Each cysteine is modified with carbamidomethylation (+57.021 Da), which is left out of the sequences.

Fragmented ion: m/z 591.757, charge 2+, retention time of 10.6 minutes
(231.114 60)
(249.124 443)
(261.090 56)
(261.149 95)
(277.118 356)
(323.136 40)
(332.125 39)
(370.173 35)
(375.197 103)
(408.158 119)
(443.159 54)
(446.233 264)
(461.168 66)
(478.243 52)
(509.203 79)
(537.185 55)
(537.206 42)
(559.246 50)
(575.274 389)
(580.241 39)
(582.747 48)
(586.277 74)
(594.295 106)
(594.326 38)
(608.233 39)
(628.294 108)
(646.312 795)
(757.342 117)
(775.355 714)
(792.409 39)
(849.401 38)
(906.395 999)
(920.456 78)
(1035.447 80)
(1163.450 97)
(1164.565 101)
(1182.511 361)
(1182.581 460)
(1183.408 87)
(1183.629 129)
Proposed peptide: FEMEAEANNK
Certainty: 0.99
Lower-ranked matches: none
PTMs: none
Share of listed intensity explained: 76%
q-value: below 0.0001
Source protein: GTP cyclohydrolase FolE2 (folE2, B2ULP4)
Protein positions: 125-134
Taxon: Akkermansia muciniphila
Neutral mass: 1181.499 Da
Fragment assignments:
(231.114 60) ?
(249.124 443) a2
(261.090 56) int(EM)
(261.149 95) ?
(277.118 356) b2
(323.136 40) ?
(332.125 39) int(MEA)
(370.173 35) ?
(375.197 103) y3
(408.158 119) b3
(443.159 54) ?
(446.233 264) y4
(461.168 66) int(EMEA)
(478.243 52) ?
(509.203 79) a4
(537.185 55) ?
(537.206 42) b4
(559.246 50) ?
(575.274 389) y5
(580.241 39) a5
(582.747 48) prec-H2O++
(586.277 74) ?
(594.295 106) ?
(594.326 38) ?
(608.233 39) b5
(628.294 108) y6-H2O
(646.312 795) y6
(757.342 117) y7-H2O
(775.355 714) y7
(792.409 39) ?
(849.401 38) ?
(906.395 999) y8
(920.456 78) ?
(1035.447 80) y9
(1163.450 97) ?
(1164.565 101) ?
(1182.511 361) prec
(1182.581 460) ?
(1183.408 87) ?
(1183.629 129) ?

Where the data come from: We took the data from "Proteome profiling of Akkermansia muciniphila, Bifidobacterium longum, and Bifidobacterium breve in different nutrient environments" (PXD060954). Sample origin: Akkermansia muciniphila ATCC BAA-835. The digesting enzyme was trypsin. Recorded on timsTOF Pro.